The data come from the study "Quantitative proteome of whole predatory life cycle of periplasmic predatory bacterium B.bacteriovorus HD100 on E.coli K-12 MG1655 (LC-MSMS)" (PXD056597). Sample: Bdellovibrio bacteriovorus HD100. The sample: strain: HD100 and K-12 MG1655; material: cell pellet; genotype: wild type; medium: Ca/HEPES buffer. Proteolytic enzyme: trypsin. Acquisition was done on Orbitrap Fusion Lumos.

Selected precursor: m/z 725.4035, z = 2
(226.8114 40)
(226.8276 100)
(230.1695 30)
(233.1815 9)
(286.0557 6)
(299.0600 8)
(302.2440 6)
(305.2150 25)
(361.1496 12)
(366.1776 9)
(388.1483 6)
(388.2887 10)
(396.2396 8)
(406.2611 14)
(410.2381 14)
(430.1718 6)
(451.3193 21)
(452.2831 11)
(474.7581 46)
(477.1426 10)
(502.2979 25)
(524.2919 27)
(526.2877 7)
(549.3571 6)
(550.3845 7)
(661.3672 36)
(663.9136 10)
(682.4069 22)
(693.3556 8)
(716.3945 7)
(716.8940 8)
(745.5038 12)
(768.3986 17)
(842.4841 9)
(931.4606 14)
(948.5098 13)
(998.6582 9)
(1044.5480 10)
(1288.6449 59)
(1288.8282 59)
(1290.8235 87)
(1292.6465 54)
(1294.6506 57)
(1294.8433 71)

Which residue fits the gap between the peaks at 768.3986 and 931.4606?
A gap of 163.0620 fits tyrosine (Y), residue mass 163.0633.

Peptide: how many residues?
It contains 9 residues.

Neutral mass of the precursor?
Result 1448.792 Da; calc: (m/z − 1.00728) × 2.

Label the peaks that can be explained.
cleaved tag	305.22
int(HEV)	366.18
b1	406.26
b4^2+	410.24
int(YHE)	430.17
b5^2+	474.76
y4	502.30
b6^2+	524.29
b3	682.41
parent-H2O^2+	716.39
parent-NH3^2+	716.89
y6	768.40
y7	931.46
b5	948.51
y8	1044.55

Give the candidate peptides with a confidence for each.
1. [TMTpro]-TIYHEVVER, probability 99%

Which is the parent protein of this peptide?
Activator of Hsp90 ATPase homologue 1/2-like C-terminal domain-containing protein (Bd3667, Q6MH87), residues 73 to 81.